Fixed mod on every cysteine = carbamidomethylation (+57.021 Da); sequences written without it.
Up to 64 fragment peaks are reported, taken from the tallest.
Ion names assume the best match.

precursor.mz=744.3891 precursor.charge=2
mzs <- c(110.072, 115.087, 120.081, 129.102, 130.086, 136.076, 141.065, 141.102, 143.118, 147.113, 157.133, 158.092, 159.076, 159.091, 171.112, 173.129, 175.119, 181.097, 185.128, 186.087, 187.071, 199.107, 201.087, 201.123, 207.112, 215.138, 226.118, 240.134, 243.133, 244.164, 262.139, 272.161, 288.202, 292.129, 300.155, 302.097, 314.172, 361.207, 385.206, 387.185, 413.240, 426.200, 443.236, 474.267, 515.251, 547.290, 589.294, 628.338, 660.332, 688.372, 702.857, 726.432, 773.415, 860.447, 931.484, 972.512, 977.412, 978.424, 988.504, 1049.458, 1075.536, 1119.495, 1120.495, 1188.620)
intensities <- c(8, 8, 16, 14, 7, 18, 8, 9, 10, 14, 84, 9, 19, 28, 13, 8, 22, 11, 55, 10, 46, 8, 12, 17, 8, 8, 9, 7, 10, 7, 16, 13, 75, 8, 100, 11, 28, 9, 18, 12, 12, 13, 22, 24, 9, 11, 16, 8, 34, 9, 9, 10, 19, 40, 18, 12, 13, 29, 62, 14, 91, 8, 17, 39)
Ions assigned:
157.133,internal-AI-28
158.092,y1-17
159.076,a2
173.129,internal-LS-28
175.119,y1
185.128,internal-AI
187.071,b2
201.123,internal-LS
272.161,a3
288.202,y2
300.155,b3
302.097,internal-DAD
387.185,internal-SLAD
413.240,b4
474.267,y4
589.294,y5
660.332,y6
773.415,y7
860.447,y8
931.484,y9
988.504,y10
1075.536,y11
1188.620,y12
Top hit: DAILSGASLADADLR (confidence 0.99)
Mods: none
Molecular formula: C62H106N18O24
Theoretical neutral mass: 1486.7627 Da
Mass error: +0.6 ppm
Intensity explained: 62%
Backbone bonds with an ion: 12 of 14
Observed mass: 1486.764 Da
Order not shown by the fragments: D1-A2, A12-D13

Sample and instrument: Protein cleavage by trypsin. The measurements used Q Exactive as the mass spectrometer and HCD for fragmentation.